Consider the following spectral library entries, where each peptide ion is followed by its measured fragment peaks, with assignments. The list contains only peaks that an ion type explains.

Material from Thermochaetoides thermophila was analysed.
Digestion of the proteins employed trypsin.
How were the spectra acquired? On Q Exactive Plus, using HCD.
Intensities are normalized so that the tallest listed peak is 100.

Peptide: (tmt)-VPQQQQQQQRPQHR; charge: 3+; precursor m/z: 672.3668
101.071 6 = Imm-Q
110.071 9 = Imm-H
112.087 3 = Imm-R-17
158.093 3 = y1-17
175.119 36 = y1
226.119 5 = internal PQ
230.170 43 = tag ion
257.125 4 = internal QQ
301.243 28 = a1
312.179 3 = y2
329.238 46 = b1
354.177 4 = internal PQQ
482.236 3 = internal PQQQ
520.261 3 = y4-17
537.290 17 = y4
554.349 10 = b3
666.357 3 = precursor-18^3
666.695 17 = precursor-17^3
676.364 3 = y5-17
682.410 8 = b4
731.376 7 = y11^2
739.906 7 = b10^2
795.405 5 = y12^2
804.424 5 = y6-17
810.470 6 = b5
835.417 18 = y13-17^2
835.919 20 = y13-17^2 isotope
843.931 100 = y13^2
852.461 4 = b12^2
920.991 12 = b13^2
938.527 3 = b6
1060.544 6 = y8-17
1188.601 3 = y9-17
1189.605 3 = y9-17 isotope
How sure: 99%

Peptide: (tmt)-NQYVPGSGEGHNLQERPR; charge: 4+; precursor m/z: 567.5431
101.071 6 = Imm-Q
110.071 11 = Imm-H
136.076 47 = Imm-Y
155.082 5 = internal PG
175.119 4 = y1
230.170 6 = tag ion
242.113 4 = internal PGS
272.171 9 = y2
344.212 5 = b1
444.276 6 = a2
472.272 82 = b2
511.922 9 = y14^3
553.794 11 = y9^2
607.341 14 = a3
635.336 60 = b3
646.829 7 = y11^2
706.409 6 = a4
710.341 9 = y13-17^2
718.853 33 = y13^2
734.405 17 = b4
758.371 5 = y14-18^2
758.868 20 = y14-17^2
767.380 100 = y14^2
895.473 5 = y7-17
How sure: 99%